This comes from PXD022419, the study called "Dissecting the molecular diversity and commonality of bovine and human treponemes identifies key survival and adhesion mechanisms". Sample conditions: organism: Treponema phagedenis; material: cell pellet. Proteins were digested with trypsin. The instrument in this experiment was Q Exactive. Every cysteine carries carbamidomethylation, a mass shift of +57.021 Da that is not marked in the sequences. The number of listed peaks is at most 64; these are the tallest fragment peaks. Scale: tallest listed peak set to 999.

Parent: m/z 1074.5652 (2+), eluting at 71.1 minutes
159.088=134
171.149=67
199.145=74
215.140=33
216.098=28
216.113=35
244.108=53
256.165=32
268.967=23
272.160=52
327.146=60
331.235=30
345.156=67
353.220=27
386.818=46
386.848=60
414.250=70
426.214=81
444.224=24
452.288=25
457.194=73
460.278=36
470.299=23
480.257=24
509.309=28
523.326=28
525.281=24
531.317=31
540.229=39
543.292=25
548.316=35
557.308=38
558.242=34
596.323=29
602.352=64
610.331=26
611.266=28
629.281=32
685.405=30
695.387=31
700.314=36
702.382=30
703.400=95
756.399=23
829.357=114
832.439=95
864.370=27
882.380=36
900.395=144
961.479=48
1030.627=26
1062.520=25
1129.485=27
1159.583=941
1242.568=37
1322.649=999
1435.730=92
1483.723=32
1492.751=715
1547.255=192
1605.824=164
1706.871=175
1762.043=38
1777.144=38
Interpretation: VVGWTLGIYPTEETAAEALK 99%
Modifications: none | Formula: C99H154N22O31 | Mass error: +0.4 ppm | Cleavages seen: 16 of 19 | Protein match: Acetyltransferase, GNAT family (FUT82_00165, A0A0B7GYB2) | Residues: 30-49 | Order not shown by the fragments: A18-K20
Explained peaks:
mz,ion
171.149,a2
199.145,b2
215.140,internal TL
216.113,internal GW-CO
244.108,internal GW
256.165,b3
272.160,internal TLG
327.146,internal GWT-H2O
331.235,y3
345.156,internal GWT
444.224,internal VGWT
457.194,internal PTEE
460.278,y4
525.281,b5-H2O
531.317,y5
543.292,b5
558.242,internal PTEET
602.352,y6
629.281,internal PTEETA
695.387,b7-H2O
703.400,y7
832.439,y8
961.479,y9
1062.520,y10
1159.583,y11
1322.649,y12
1435.730,y13
1492.751,y14
1605.824,y15
1706.871,y16